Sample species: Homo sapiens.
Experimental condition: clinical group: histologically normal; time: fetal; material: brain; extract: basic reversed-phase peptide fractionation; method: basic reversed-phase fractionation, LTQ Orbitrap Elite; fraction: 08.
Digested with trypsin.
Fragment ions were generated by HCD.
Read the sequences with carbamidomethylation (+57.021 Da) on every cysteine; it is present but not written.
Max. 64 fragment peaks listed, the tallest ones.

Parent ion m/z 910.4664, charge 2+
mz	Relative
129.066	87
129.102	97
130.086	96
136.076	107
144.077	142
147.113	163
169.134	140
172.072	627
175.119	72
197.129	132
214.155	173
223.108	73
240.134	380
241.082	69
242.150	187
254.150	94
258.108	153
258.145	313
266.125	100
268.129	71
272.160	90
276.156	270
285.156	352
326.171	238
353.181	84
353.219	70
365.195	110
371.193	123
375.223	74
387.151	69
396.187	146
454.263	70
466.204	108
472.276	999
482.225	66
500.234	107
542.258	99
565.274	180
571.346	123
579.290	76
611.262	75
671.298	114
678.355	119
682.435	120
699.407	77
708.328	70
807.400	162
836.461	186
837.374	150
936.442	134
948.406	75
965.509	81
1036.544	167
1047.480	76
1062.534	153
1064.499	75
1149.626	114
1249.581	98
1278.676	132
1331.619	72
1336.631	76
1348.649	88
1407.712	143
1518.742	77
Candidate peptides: {"(carb)-QLQEELAEHQVPVEK": "very strong, 99%"}
Modifications: carbamylation on the N-terminus
Share of listed intensity explained: 72%
Neutral mass: 1818.918 Da
Order taken from the database: none
Fragment annotation: 129.102: y1-H2O, 130.086: y1-NH3, 144.077: a1, 147.113: y1, 169.134: int(VP-CO), 172.072: b1, 197.129: int(VP), 214.155: int(LQ-CO), 242.150: int(LQ), 258.108: int(QE), 258.145: y2-H2O, 266.125: int(HQ), 268.129: b2-NH3, 276.156: y2, 285.156: b2, 326.171: int(PVE), 353.181: int(LQE-H2O), 365.195: int(HQV), 371.193: int(LQE), 375.223: y3, 387.151: int(QEE), 396.187: b3-NH3, 454.263: y4-H2O, 466.204: int(AEHQ), 472.276: y4, 500.234: int(LQEE), 542.258: b4, 571.346: y5, 671.298: b5, 699.407: y6, 836.461: y7, 965.509: y8, 1036.544: y9, 1149.626: y10, 1249.581: b10, 1278.676: y11, 1331.619: b11-NH3, 1348.649: b11, 1407.712: y12, 1518.742: y13-NH3